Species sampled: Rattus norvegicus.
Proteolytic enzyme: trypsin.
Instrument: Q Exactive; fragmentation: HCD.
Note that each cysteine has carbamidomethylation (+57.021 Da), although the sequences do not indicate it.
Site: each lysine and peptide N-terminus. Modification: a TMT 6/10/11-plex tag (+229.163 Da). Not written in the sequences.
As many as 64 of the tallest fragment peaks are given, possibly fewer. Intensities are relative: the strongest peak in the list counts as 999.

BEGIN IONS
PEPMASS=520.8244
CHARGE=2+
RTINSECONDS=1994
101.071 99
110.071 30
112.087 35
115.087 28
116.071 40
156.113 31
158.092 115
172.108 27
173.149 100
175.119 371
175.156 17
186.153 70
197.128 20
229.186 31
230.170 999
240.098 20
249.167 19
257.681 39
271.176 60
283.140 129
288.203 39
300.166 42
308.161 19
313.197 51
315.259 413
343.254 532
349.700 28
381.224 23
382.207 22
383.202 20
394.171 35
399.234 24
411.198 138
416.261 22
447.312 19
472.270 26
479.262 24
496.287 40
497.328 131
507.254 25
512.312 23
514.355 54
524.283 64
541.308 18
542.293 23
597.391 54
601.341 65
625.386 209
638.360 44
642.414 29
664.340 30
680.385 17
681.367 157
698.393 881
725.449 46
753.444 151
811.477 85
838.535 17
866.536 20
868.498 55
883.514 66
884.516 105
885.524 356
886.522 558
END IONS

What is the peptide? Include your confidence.
LPGQQLR
Match confidence: high, 99%

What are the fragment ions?
imm Q 101.071, imm R-NH3 112.087, y1-NH3 158.092, y1 175.119, tag ion 230.170, y2-NH3 271.176, int. PGQ 283.140, y2 288.203, a1 315.259, b1 343.254, y6^2 349.700, y3-NH3 399.234, int. PGQQ 411.198, y3 416.261, b3 497.328, p-NH3^2 512.312, int. PGQQL 524.283, a4 597.391, y5 601.341, b4 625.386, y6-NH3 681.367, y6 698.393, a5 725.449, b5 753.444, a6 838.535, b6 866.536